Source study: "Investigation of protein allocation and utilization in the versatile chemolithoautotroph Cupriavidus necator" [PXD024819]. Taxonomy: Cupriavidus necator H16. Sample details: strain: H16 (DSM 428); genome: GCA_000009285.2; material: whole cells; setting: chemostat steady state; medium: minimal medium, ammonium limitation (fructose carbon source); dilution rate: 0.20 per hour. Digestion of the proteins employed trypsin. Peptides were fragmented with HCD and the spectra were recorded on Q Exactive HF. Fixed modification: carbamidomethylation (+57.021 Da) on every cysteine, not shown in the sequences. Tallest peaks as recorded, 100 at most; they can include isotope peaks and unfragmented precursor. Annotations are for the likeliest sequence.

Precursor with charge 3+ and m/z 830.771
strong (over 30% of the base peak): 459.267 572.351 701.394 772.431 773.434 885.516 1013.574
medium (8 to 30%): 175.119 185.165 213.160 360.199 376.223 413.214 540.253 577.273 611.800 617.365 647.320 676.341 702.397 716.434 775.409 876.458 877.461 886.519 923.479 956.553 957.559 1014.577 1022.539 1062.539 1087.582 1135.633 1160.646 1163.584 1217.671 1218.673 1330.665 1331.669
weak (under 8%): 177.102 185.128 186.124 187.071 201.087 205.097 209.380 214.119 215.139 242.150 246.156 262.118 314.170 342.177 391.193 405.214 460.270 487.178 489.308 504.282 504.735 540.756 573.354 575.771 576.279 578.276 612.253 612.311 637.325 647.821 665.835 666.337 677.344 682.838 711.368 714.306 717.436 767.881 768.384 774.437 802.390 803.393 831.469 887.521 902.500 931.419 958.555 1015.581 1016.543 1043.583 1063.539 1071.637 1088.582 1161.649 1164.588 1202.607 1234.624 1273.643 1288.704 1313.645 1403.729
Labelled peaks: {"175.119": "y1", "246.156": "y2", "360.199": "y3", "459.267": "y4", "572.351": "y5", "701.394": "y6", "772.431": "y7", "885.516": "y8", "956.553": "y9", "1013.574": "y10", "1160.646": "y11", "1217.671": "y12", "1288.704": "y13", "1403.729": "y14", "213.160": "b2", "376.223": "b3", "489.308": "b4", "617.365": "b5", "716.434": "b6", "902.500": "b8", "1016.543": "b9", "1087.582": "b10", "1202.607": "b11", "1273.643": "b12", "1330.665": "b13", "1313.645": "b13-NH3", "185.165": "a2", "177.102": "internal GF-CO", "185.128": "internal AL", "186.124": "internal VN-CO", "187.071": "internal DA", "201.087": "internal AE", "205.097": "internal GF", "214.119": "internal VN", "242.150": "internal LQ", "262.118": "internal GFG", "314.170": "internal LAE", "405.214": "internal YLQ", "504.282": "internal VYLQ", "460.270": "y4 isotope", "573.354": "y5 isotope", "702.397": "y6 isotope", "717.436": "b6 isotope", "773.434": "y7 isotope", "774.437": "y7 2nd isotope", "886.519": "y8 isotope", "887.521": "y8 2nd isotope", "957.559": "y9 isotope", "958.555": "y9 2nd isotope", "1014.577": "y10 isotope", "1015.581": "y10 2nd isotope", "1088.582": "b10 isotope", "1161.649": "y11 isotope", "1218.673": "y12 isotope", "1331.669": "b13 isotope"}
Top hit: IVYLQVDANADAGFGALAELVNAR, confident
Modified residues: none
Bonds covered: 21 of 23